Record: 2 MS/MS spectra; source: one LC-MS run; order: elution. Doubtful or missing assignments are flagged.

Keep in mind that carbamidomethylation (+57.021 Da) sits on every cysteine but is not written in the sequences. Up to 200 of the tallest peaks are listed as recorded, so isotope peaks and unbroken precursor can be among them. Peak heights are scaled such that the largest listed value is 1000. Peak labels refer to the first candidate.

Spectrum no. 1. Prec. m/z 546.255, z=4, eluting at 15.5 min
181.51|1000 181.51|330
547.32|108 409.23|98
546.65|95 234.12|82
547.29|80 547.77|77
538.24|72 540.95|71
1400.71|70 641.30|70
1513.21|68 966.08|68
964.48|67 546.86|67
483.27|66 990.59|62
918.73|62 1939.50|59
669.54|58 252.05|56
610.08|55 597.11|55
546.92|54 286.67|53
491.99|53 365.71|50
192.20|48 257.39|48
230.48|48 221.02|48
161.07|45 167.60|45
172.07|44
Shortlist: none found

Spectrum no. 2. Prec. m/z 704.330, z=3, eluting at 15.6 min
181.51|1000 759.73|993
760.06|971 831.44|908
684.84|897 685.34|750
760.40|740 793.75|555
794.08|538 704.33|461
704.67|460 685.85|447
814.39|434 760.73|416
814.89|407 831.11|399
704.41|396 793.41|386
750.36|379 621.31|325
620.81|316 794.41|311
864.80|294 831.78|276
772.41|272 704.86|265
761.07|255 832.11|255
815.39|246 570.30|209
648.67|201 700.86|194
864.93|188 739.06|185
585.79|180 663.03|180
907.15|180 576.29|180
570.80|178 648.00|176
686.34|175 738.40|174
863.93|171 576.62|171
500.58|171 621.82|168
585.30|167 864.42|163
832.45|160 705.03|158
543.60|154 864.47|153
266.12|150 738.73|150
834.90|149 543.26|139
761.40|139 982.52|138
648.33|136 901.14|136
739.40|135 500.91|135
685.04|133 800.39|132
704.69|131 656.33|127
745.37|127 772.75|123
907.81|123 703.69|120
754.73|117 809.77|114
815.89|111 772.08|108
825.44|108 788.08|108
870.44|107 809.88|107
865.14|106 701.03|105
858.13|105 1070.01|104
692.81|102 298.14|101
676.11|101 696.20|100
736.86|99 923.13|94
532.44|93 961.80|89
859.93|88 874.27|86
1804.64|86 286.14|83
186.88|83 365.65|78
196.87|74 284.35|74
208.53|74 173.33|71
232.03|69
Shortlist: unidentified

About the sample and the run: The sample analysed here came from Chlamydomonas reinhardtii. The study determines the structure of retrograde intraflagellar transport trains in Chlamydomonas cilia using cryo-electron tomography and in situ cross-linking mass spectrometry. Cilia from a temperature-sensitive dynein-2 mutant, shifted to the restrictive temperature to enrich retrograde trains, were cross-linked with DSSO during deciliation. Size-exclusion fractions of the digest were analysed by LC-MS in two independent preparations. The sample: strain: CC-4422 (dhc1b-3, mt+); genotype: dhc1b-3 temperature-sensitive dynein-2 heavy chain mutant; material: cilia; treatment: 34 °C for 10 hours, in situ DSSO cross-linking; medium: Tris-acetate-phosphate (TAP); extract: DSSO cross-linked peptides, size exclusion chromatography fraction; fraction: SEC A3. The protein sample was treated with trypsin for digestion. MS used: Orbitrap Eclipse.